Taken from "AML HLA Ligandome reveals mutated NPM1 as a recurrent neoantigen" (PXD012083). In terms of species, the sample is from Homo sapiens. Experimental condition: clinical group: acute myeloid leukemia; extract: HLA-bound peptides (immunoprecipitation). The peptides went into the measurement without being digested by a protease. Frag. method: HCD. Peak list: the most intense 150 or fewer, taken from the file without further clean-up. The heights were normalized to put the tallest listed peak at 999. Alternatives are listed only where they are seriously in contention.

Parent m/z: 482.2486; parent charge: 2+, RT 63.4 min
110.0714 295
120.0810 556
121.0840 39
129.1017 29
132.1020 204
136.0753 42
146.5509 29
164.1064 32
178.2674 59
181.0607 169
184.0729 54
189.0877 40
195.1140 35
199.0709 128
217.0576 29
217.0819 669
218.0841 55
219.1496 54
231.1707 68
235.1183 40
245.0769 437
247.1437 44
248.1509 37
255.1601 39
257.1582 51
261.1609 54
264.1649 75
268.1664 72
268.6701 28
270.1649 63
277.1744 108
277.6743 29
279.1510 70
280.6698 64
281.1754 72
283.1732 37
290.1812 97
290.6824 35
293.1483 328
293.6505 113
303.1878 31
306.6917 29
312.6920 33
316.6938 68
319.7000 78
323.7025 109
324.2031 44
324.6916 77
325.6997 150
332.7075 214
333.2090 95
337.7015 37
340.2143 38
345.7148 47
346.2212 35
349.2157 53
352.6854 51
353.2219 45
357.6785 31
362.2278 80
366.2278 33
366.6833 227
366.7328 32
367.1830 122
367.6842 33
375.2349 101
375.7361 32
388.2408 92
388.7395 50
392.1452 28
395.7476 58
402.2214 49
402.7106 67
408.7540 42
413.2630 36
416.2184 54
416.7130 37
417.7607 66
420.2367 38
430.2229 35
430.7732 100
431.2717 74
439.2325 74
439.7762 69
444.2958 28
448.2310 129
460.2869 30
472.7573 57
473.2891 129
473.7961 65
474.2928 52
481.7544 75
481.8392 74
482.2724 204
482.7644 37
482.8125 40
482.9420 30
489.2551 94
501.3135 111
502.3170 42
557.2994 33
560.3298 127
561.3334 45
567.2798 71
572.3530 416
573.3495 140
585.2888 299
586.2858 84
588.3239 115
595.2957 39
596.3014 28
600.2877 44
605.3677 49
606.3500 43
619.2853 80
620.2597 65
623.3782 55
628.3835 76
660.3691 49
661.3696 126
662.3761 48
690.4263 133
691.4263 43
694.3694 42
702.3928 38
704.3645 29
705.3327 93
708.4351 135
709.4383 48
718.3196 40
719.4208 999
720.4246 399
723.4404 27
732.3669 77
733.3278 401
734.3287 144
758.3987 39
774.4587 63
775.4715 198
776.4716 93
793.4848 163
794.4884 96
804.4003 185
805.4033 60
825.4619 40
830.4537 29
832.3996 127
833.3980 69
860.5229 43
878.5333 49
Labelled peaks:
132.1020: y1+ +L
231.1707: y2+ +V
501.3135: y4+ +RN
572.3530: y5+ +A
719.4208: y6+ +F
245.0769: b2+ +DE
392.1452: b3+ +F
619.2853: b5+ +AR
733.3278: b6+ +N
832.3996: b7+ +V
702.3928: y6-NH3+
830.4537: y7-H2O+
416.2184: y7-NH3++
217.0819: a2+
705.3327: a6+
804.4003: a7+
489.2551: int. FARN
120.0810: imm(F)
121.0840: imm(F) 13C
218.0841: a2+ 13C
502.3170: y4+ 13C
720.4246: y6+ 13C
734.3287: b6+ 13C
805.4033: a7+ 13C
833.3980: b7+ 13C
Best match: DEFARNVL, high
Modified residues: none | Precursor mass error: +0.5 ppm | Source protein: 2-5A-dependent ribonuclease (RNASEL, Q05823) | Species: Homo sapiens | Neutral mass: 962.483 Da | Order taken from the database: D1-E2